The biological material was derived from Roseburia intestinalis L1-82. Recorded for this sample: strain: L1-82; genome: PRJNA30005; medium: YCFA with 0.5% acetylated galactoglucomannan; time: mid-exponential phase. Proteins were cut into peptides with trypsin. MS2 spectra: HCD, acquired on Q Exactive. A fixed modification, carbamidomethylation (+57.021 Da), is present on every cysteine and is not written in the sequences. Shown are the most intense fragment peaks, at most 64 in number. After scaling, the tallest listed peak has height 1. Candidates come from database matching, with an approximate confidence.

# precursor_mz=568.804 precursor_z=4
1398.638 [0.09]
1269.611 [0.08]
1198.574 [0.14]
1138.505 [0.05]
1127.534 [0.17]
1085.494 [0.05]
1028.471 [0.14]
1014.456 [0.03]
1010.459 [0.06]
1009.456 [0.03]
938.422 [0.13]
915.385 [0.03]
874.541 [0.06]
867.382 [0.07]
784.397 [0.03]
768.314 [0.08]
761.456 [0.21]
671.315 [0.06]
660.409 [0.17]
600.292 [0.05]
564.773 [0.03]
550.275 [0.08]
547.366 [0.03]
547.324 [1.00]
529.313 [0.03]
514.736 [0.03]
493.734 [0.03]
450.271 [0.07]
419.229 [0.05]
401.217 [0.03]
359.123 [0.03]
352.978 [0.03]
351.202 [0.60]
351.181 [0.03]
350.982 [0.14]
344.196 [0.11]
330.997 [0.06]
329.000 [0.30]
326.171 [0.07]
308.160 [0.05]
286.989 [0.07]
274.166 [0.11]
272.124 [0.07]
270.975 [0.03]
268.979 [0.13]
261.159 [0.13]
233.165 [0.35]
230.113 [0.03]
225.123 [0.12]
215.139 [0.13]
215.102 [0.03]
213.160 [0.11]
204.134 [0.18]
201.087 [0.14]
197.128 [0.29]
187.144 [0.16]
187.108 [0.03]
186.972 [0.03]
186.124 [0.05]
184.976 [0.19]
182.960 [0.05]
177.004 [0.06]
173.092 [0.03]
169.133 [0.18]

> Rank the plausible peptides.
LFGESHIEDVAAELTLPVFGK
Match confidence: almost certain

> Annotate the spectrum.
m/z 169.133: internal PV-CO
m/z 173.092: internal AE-CO
m/z 186.124: y2-H2O
m/z 187.108: y2-NH3
m/z 187.144: internal LT-CO
m/z 197.128: internal PV
m/z 201.087: internal AE
m/z 204.134: y2
m/z 215.102: internal DV
m/z 215.139: internal LT
m/z 233.165: a2
m/z 261.159: b2
m/z 272.124: internal AAE
m/z 274.166: y5^2
m/z 344.196: internal PVF
m/z 351.202: y3
m/z 401.217: internal PVFG
m/z 450.271: y4
m/z 514.736: b9^2
m/z 547.324: y5
m/z 660.409: y6
m/z 671.315: b6
m/z 761.456: y7
m/z 784.397: b7
m/z 874.541: y8
m/z 1010.459: b9-H2O
m/z 1028.471: b9
m/z 1127.534: b10
m/z 1198.574: b11
m/z 1269.611: b12

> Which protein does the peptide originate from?
Iron-sulfur cluster carrier protein (apbC, A0AAQ2Z8T2), residues 228 to 248.

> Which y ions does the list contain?
y2, y3, y4, y5, y6, y7 and y8.

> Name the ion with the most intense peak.
m/z: 547.324 | Ion: y5 | Description: the last 5 residues (PVFGK), charge 1+

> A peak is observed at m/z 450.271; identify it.
It is y4 at m/z 450.271: the last 4 residues (VFGK), charge 1+.